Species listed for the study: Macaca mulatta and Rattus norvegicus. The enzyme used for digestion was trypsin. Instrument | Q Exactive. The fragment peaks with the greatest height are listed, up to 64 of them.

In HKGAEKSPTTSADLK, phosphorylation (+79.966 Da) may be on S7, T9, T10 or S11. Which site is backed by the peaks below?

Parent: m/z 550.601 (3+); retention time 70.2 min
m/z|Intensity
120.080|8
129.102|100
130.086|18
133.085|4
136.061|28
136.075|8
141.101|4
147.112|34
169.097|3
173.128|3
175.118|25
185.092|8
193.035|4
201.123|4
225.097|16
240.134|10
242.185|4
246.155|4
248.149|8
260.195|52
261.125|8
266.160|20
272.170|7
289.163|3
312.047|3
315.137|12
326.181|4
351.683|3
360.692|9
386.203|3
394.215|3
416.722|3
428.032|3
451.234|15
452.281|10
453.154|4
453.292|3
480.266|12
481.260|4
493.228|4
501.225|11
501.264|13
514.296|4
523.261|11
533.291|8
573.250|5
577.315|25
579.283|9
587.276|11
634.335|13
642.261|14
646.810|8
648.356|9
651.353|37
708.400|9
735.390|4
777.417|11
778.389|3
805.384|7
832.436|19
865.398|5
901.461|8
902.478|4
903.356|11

The modification sits at S7, so the peptide is HKGAEKS(ph)PTTSADLK. Looking at y8^2 at 416.722, y7 at 735.390 and y8 at 832.436, the match is with S7, not with T9. The modification must be on S7, not on T10, to fit y8^2 at 416.722, y7 at 735.390 and y8 at 832.436. Take y5 at 533.291, y7 at 735.390 and y8 at 832.436: this evidence fits S7 and not S11.

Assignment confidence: 99%
Matched peaks:
y1	147.112
y2	260.195
y5	533.291
y6	634.335
y7	735.390
y8	832.436
y8^2	416.722
b2	266.160
b4	394.215
b5	523.261
b6	651.353
b6^2	326.181
y1-H2O	129.102
y1-NH3	130.086
y2-H2O	242.185
y9-H3PO4	901.461
y9-H3PO4^2	451.234
b2-H2O	248.149
b7-H3PO4^2	360.692
b13-H3PO4^2	646.810
KGAE internal	386.203
PTTSAD internal	573.250